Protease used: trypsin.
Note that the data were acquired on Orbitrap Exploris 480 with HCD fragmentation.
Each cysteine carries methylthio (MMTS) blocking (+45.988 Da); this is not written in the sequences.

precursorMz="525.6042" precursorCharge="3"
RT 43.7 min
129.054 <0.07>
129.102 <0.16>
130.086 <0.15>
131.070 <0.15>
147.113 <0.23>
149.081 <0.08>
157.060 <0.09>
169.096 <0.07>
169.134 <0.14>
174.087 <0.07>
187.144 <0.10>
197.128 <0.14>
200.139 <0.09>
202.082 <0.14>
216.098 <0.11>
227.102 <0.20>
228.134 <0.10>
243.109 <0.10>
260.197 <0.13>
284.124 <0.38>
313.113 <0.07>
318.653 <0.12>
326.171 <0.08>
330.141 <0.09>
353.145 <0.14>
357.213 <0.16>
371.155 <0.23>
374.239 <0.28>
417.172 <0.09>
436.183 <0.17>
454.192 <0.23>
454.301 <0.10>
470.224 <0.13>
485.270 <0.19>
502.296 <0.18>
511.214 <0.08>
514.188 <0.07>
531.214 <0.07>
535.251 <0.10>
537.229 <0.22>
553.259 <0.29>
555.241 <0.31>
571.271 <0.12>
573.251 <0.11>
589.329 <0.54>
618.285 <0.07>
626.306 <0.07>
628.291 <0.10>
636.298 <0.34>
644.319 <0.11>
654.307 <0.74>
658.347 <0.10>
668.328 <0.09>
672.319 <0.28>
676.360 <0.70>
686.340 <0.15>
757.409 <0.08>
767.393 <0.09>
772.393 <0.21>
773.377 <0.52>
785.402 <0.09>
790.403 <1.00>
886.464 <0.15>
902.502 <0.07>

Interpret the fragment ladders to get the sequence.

Precursor: m/z 525.6042; charge: 3+; neutral mass: 1573.791 Da.

Reading from the C-terminal end, the y series starts at water plus a proton (19.018):
y1 147.113: +128.095 = K
y2 260.197: +113.084 = L/I
y3 374.239: +114.042 = N
y4 502.296: +128.057 = Q
y5 589.329: +87.033 = S
y6 676.360: +87.031 = S
y7 790.403: +114.043 = N
Spacing between the final y ion and MH+: 784.40 = an unresolved gap

In the b series, reading runs from the N-terminus and begins at a proton (1.007):
b2 197.128: +196.121 = a gap that could be P + V
b3 326.171: +129.043 = E
b5 470.224: +144.053 = a gap that could be G + S
b6 571.271: +101.047 = T
b7 672.319: +101.048 = T
b8 785.402: +113.083 = L/I

Putting the steps together: [gap 196.121]E[gap 144.053]TTLNSSQNLK. This is not a full sequence. Read L as L or I.

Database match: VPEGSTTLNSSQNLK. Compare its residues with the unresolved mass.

- VP: calculated 196.121, observed 196.121
- GS: calculated 144.053, observed 144.053
Peptide mass: 1573.795 Da (calculated).

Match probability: 0.95
Marked peaks: 147.113 y1, 260.197 y2, 374.239 y3, 502.296 y4, 589.329 y5, 676.360 y6, 790.403 y7, 197.128 b2, 326.171 b3, 470.224 b5, 571.271 b6, 672.319 b7, 785.402 b8, 129.102 y1-H2O, 130.086 y1-NH3, 357.213 y3-NH3, 485.270 y4-NH3, 658.347 y6-H2O, 772.393 y7-H2O, 773.377 y7-NH3, 886.464 y8-NH3, 553.259 b6-H2O, 654.307 b7-H2O, 767.393 b8-H2O, 169.134 a2, 644.319 a7, 757.409 a8, 174.087 internal NS-CO, 200.139 internal LN-CO, 202.082 internal NS, 216.098 internal SQ, 227.102 internal PE, 228.134 internal LN, 243.109 internal QN, 284.124 internal PEG, 330.141 internal SQN, 371.155 internal PEGS, 417.172 internal NSSQ, 573.251 internal PEGSTT